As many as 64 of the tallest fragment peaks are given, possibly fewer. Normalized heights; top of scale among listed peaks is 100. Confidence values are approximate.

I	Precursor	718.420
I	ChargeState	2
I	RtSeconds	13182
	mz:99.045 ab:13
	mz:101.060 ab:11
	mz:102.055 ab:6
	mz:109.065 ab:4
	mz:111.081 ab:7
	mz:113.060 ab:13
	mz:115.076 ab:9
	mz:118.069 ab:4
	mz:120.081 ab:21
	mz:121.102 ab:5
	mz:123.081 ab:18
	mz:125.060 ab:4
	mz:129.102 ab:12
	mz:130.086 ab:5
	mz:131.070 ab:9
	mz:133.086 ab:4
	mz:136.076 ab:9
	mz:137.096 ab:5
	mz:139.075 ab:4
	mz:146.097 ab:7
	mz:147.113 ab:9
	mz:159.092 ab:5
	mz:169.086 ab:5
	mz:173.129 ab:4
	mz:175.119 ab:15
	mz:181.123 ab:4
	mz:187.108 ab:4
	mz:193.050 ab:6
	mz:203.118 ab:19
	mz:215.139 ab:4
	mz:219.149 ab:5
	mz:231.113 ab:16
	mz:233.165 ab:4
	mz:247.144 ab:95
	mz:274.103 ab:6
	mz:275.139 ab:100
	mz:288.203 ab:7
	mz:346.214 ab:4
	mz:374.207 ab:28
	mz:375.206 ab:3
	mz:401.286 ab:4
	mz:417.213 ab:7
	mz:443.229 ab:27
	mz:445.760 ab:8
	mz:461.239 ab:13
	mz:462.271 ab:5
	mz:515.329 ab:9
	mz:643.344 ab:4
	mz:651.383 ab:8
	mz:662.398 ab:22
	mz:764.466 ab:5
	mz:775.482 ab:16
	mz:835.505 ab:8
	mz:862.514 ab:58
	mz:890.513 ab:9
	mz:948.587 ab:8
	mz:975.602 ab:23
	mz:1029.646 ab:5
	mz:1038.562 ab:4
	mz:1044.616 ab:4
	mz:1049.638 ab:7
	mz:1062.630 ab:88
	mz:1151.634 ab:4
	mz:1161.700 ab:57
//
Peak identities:
175.119	y1
288.203	y2
401.286	y3
515.329	y4
662.398	y5
775.482	y6
862.514	y7
975.602	y8
1062.630	y9
1161.700	y10
275.139	b2
374.207	b3
461.239	b4
1044.616	y9-18
443.229	b4-18
643.344	b6-18
247.144	a2
346.214	a3
187.108	VS internal
120.081	imm F
Candidate: (+26.02)-TFVSLSLFNILR
Match confidence: leaning
Neutral mass: 1434.825 Da

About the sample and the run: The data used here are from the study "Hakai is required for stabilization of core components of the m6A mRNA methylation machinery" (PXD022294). The sample was taken from Drosophila melanogaster. Conditions of this sample: strain: S2R+; material: cells; genotype: control knockdown (lacZ dsRNA). Digestion of the proteins employed trypsin. Which instrument and fragmentation? Q Exactive Plus and HCD.